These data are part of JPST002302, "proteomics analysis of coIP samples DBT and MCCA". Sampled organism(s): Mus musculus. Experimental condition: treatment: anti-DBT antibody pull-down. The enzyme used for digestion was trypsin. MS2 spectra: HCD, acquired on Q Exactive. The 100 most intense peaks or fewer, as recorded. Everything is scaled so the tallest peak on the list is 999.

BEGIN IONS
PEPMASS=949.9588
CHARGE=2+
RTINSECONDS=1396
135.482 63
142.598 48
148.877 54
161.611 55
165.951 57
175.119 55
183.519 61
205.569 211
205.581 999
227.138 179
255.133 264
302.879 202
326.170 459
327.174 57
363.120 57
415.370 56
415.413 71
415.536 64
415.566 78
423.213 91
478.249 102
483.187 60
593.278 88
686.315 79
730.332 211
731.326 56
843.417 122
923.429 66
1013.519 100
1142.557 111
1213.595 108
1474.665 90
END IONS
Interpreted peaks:
- 478.249: y4+
- 593.278: y5+ +D
- 730.332: y6+ +H
- 843.417: y7+ +I
- 1013.519: y9+ +GI
- 1142.557: y10+ +E
- 1213.595: y11+ +A
- 1474.665: y13+ +NM[+15.9949]
- 255.133: b2+ +[+26.0157]-VE
- 326.170: b3+ +A
- 686.315: b6+ +VNM[+15.9949]
- 227.138: a2+
- 327.174: b3+ M+1
ID: [+26.0157]-VEAVNM[+15.9949]AEGIIHDTETK - fairly high, 90%
Modifications: an acetaldehyde adduct on the N-terminus and oxidation on M6 | Error: -3.2 ppm | Explained intensity: 45% | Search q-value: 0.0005 | Protein: Stress-70 protein, mitochondrial (Hspa9, P38647) | Location: 579-595 | Precursor neutral mass: 1897.903 Da